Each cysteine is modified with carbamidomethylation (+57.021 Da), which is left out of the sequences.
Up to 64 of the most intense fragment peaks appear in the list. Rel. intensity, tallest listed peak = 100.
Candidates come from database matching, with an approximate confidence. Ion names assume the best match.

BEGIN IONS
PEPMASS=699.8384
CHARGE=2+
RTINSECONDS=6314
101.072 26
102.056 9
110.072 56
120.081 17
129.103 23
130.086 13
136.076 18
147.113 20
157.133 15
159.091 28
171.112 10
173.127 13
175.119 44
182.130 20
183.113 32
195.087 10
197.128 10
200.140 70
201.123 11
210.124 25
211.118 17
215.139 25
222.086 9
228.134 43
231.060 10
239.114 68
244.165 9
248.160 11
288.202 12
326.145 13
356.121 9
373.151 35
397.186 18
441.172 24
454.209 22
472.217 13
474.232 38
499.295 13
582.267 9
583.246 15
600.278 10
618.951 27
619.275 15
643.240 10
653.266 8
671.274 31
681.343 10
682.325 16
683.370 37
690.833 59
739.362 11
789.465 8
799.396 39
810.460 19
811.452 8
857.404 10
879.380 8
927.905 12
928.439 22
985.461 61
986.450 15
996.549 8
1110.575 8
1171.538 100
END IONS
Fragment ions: 101.072 is a1, 102.056 is imm. E, 159.091 is imm. W, 175.119 is y1, 197.128 is internal VP, 200.140 is a2, 210.124 is b2-H2O, 228.134 is b2, 373.151 is internal WGE, 397.186 is b3-NH3, 454.209 is b4-NH3, 472.217 is internal VWGE, 474.232 is y4, 582.267 is b5-H2O, 583.246 is b5-NH3, 600.278 is b5, 681.343 is b6-H2O, 682.325 is b6-NH3, 690.833 is prec-H2O(2+), 799.396 is y7, 928.439 is y8, 985.461 is y9, 1171.538 is y10
Sequence: QVWGEVPEPSDR (very high)
Theoretical neutral mass: 1397.6575 Da
Backbone bonds with an ion: 6 of 11
Source protein: Ubiquinol-cytochrome c reductase complex assembly factor 4 (UQCC4, Q4G0I0)
Protein positions: 107-118
Taxon: Homo sapiens
Precursor neutral mass: 1397.662 Da
Residues whose order the peaks leave open: Q1-V2, V6-E8, P9-D11

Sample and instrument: The sample analysed here came from Homo sapiens. The sample: run type: pooled QC; method: Q Exactive HF-X, label-free data-dependent acquisition, unfractionated. Protease used: trypsin. Fragmentation type: HCD.